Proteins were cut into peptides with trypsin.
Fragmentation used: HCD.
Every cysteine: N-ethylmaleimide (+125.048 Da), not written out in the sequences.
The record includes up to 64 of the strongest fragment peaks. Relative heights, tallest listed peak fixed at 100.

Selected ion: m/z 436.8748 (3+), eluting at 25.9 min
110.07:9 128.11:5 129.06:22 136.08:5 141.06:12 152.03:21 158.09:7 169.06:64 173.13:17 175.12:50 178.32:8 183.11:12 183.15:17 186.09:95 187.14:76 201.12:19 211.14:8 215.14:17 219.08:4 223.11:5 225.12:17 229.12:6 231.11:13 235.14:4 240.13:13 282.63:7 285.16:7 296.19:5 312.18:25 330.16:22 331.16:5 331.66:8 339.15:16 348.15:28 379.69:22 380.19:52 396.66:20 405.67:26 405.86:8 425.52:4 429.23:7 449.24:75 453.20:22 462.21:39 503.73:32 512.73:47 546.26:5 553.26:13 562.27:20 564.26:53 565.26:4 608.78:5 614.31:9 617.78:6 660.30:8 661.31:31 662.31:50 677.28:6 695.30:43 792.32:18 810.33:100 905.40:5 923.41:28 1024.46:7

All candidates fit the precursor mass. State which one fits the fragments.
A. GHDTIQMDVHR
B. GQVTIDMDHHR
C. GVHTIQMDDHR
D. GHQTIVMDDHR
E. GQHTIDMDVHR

Candidate B, GQVTIDMDHHR. The matched b and y ions number 2 for A, 18 for B, 2 for C, 2 for D and 4 for E.

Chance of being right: 99%
Annotated peaks: y1 175.12, y2 312.18, y3 449.24, y3^2+ 225.12, y4 564.26, y4^2+ 282.63, y5 695.30, y5^2+ 348.15, y6 810.33, y6^2+ 405.67, y7 923.41, y7^2+ 462.21, y8 1024.46, y8^2+ 512.73, y9^2+ 562.27, b2 186.09, b3 285.16, b6 614.31, y5-H2O^2+ 339.15, y6-H2O 792.32, y6-H2O^2+ 396.66, y7-H2O 905.40, y7-H2O^2+ 453.20, y8-H2O^2+ 503.73, y9-H2O^2+ 553.26, y10-NH3^2+ 617.78, b2-NH3 169.06, a2 158.09, internal-VT-CO 173.13, internal-VT-H2O 183.11, internal-TI-CO 187.14, internal-VT 201.12, internal-TI 215.14, internal-ID 229.12, internal-TID 330.16, internal-VTID 429.23, imm H 110.07